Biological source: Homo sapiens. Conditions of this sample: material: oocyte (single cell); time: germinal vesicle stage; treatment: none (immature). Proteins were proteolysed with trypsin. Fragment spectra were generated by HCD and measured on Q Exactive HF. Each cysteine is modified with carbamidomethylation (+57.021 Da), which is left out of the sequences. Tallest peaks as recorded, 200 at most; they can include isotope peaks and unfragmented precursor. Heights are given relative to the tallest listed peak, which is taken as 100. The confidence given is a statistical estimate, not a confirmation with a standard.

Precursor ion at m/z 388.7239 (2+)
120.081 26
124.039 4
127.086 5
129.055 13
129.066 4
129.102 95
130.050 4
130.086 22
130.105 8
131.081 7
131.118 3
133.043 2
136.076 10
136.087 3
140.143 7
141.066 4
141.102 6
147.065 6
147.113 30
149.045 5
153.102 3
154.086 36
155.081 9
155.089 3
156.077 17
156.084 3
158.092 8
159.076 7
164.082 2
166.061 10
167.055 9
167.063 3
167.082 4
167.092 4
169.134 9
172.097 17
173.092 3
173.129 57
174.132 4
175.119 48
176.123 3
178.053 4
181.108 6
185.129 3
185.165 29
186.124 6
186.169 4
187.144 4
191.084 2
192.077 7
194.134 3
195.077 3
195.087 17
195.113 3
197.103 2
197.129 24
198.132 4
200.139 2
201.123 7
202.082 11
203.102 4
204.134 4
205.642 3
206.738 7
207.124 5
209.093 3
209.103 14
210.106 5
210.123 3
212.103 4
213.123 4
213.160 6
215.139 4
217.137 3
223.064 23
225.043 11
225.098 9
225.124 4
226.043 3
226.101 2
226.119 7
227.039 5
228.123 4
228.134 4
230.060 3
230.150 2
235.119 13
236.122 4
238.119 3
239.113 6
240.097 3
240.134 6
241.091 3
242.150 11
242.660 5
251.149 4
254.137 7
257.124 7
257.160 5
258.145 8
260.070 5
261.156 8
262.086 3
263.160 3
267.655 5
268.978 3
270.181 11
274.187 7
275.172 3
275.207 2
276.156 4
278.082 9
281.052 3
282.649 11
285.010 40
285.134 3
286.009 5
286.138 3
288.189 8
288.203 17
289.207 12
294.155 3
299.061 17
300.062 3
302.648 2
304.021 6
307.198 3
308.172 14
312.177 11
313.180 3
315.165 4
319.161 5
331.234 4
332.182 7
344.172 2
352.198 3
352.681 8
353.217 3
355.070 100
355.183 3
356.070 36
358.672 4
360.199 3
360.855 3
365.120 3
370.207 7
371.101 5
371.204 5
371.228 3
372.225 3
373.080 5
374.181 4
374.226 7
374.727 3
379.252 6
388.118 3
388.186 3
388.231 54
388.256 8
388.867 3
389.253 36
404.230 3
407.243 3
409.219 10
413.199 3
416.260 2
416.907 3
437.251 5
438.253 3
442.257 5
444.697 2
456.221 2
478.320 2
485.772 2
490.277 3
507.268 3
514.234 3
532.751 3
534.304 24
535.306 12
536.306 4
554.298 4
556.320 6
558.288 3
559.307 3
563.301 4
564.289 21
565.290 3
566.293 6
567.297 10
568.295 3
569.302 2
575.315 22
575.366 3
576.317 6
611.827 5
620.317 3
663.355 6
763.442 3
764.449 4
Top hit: IVGHLTH
How sure: 80%
Neutral mass: 775.433 Da
Ion assignments: 185.165: a2, 564.289: y5, 156.077: y1, 282.649: y5^2, 270.181: b3, 370.207: y3, 257.124: y2, 332.182: y6^2, 254.137: y4^2, 239.113: y2-H2O, 213.160: b2, 663.355: y6, 186.169: a2 iso1, 407.243: b4, 352.198: y3-H2O, 507.268: y4, 565.290: y5 iso1